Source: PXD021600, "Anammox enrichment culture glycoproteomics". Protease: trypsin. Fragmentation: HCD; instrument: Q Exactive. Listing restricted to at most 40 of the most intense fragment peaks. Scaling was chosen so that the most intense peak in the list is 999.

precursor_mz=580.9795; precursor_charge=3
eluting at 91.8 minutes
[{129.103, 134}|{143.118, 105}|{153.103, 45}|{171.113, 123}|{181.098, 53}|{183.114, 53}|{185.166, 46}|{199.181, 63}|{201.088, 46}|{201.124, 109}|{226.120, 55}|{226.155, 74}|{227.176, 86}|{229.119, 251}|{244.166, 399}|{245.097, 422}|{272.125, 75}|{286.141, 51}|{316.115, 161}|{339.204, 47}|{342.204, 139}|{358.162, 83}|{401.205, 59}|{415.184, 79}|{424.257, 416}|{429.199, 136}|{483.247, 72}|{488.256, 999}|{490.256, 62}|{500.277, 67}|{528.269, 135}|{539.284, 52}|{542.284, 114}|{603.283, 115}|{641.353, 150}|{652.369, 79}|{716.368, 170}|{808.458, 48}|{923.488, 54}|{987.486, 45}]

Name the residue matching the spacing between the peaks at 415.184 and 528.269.
That is a gap of 113.085, so it matches leucine or isoleucine (L/I) (residue mass 113.084).

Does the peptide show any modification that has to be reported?
Yes, the following: oxidation on M14.

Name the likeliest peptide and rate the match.
VAEDLLIDGVLDPM[Oxidation]PK (99%)

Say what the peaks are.
129.103 = y1-H2O; 143.118 = a2; 153.103 = b2-H2O; 171.113 = b2; 199.181 = internal LL-CO; 201.088 = internal AE; 201.124 = internal DL-CO; 226.155 = y2-H2O; 227.176 = internal LL; 229.119 = internal DL; 244.166 = y2; 245.097 = internal PM[Oxidation]; 272.125 = internal DGV; 286.141 = internal IDG; 316.115 = internal AED; 342.204 = internal DLL; 358.162 = internal EDL; 415.184 = b4; 424.257 = y4-CH4SO; 429.199 = internal AEDL; 488.256 = y4; 500.277 = a5; 528.269 = b5; 539.284 = y5-CH4SO; 603.283 = y5; 641.353 = b6; 652.369 = y6-CH4SO; 716.368 = y6; 808.458 = y8-CH4SO; 923.488 = y9-CH4SO; 987.486 = y9

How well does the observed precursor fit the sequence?
The error is +8.7 ppm, given a calculated m/z of 580.9745.